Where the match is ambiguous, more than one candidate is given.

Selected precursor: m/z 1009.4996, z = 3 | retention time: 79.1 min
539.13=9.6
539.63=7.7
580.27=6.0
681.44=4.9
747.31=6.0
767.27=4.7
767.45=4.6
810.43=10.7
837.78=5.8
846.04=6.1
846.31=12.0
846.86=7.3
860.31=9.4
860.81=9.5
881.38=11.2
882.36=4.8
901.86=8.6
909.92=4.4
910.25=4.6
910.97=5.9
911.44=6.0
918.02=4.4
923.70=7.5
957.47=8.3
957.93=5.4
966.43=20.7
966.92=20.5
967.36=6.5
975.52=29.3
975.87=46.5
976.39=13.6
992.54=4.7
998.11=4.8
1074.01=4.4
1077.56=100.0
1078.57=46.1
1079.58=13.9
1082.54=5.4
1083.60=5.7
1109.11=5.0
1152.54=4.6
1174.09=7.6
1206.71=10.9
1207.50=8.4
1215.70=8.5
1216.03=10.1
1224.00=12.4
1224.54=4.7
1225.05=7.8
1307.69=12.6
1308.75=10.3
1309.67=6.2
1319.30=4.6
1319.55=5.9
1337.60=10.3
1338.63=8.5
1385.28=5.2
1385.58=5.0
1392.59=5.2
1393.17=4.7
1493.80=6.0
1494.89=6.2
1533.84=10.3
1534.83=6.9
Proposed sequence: EEPLQGAAAAHFDPVWTEPVAETPAPAPK
Conf.: strong
Not ruled out: none
Modified residues: none; Chemical formula: C138H204N34O43; Precursor error: -1.7 ppm; Explained intensity: 58%; Bond coverage: 9 of 28; Protein: Uncharacterized protein (HLI17_20510, A0A7Y2R781); Precursor neutral mass: 3025.477 Da
Peak labels: y7 681.44 | y8 810.43 | y9 881.38 | y11 1077.56 | y12 1206.71 | y13 1307.69 | y14 1493.80 | y14++ 747.31 | b13 1337.60 | b15 1533.84 | b15++ 767.45 | b16++ 860.81 | b17++ 910.97 | b18++ 975.87 | b21++ 1109.11 | b23++ 1224.00 | b13-H2O 1319.55 | b17-H2O++ 901.86 | b18-H2O++ or y28+++ 966.43 | y24++ or b23-NH3++ 1216.03 | y9 isotope 882.36 | y11 isotope 1078.57 | y13 isotope 1308.75 | b13 isotope 1338.63 | y14 isotope 1494.89 | b15 isotope 1534.83

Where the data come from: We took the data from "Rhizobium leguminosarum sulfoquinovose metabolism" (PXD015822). Organism(s): Rhizobium cf. leguminosarum. Conditions of this sample: material: whole cell lysate; treatment: sulfoquinovose. Protease used: trypsin. The spectra come from LTQ Orbitrap Elite, and fragmentation was by CID. Fragments were measured at unit resolution, so match them within 0.5 m/z.